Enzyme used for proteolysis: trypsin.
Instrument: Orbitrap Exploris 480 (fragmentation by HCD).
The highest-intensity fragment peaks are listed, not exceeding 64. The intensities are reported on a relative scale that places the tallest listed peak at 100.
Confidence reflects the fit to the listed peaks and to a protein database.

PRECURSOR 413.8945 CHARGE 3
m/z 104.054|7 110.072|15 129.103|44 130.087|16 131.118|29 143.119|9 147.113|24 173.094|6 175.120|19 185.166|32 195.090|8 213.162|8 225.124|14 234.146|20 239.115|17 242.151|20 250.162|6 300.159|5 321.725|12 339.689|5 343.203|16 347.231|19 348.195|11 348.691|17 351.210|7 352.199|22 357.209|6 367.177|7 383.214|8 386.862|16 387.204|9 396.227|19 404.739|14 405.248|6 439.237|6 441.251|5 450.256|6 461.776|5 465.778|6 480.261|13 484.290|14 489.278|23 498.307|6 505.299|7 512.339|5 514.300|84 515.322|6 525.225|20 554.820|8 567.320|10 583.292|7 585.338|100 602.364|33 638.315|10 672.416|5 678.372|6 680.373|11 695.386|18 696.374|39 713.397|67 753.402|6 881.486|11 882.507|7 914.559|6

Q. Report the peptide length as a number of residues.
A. Residue count: 12.

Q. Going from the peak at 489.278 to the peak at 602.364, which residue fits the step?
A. Taking the difference yields 113.086, in agreement with leucine or isoleucine (L/I), residue mass 113.084.

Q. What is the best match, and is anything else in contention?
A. MGHAGAIIERGK
Chance of being right: 99%

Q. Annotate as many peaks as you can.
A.
  147.11 y1
  489.28 y4
  602.36 y5
  914.56 y9
  554.82 y11^2
  525.23 b6
  638.32 b7
  129.10 y1-H2O
  130.09 y1-NH3
  343.20 y3-NH3
  585.34 y5-NH3
  242.15 GAI internal
  104.05 imm(M)
  110.07 imm(H)

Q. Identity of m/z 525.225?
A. m/z 525.225 is identified as b6, representing the first 6 residues (MGHAGA), charge 1+.

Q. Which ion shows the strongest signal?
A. Ion: y5-NH3. m/z: 585.338. Corresponds to the last 5 residues (IERGK), charge 1+ after loss of ammonia.

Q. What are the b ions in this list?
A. b6 and b7.